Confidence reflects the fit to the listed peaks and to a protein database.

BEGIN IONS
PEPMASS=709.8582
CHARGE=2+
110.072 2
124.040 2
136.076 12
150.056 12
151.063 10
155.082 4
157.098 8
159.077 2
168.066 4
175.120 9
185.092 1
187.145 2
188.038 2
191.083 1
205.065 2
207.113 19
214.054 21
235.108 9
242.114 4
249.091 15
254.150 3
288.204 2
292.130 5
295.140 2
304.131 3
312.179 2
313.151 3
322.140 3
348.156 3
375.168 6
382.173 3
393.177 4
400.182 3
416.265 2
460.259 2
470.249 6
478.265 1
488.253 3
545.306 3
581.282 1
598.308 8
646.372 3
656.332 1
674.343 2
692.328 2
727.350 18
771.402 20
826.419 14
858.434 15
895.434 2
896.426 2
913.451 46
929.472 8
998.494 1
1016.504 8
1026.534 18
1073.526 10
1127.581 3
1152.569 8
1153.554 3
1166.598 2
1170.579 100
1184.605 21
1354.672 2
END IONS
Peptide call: AYGTLSVEQGTHR
Posterior probability: 0.99
Formula: C60H95N19O21
Calculated mass: 1417.6950 Da
Backbone bonds with an ion: 11 of 12
Observed mass: 1417.702 Da
Stretches of unproven order: G10-T11
What each peak is: 175.120 y1, 312.179 y2, 470.249 y4, 598.308 y5, 727.350 y6, 826.419 y7, 913.451 y8, 1026.534 y9, 1127.581 y10, 1184.605 y11, 674.343 y12 2+, 235.108 b2, 292.130 b3, 393.177 b4, 581.282 y5-NH3, 895.434 y8-H2O, 896.426 y8-NH3, 1166.598 y11-H2O, 375.168 b4-H2O, 488.253 b5-H2O, 207.113 a2, 159.077 int. GT, 304.131 int. YGT-H2O, 322.140 int. YGT, 110.072 imm H, 136.076 imm Y

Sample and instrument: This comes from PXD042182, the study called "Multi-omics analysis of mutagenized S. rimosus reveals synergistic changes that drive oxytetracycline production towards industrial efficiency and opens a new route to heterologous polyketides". Species of origin: Streptomyces rimosus subsp. rimosus. Sample details: material: cells. Digestion enzyme: trypsin. The mass spectrometer was Q Exactive HF. The software merged each recognised isotope cluster into one peak at charge 1.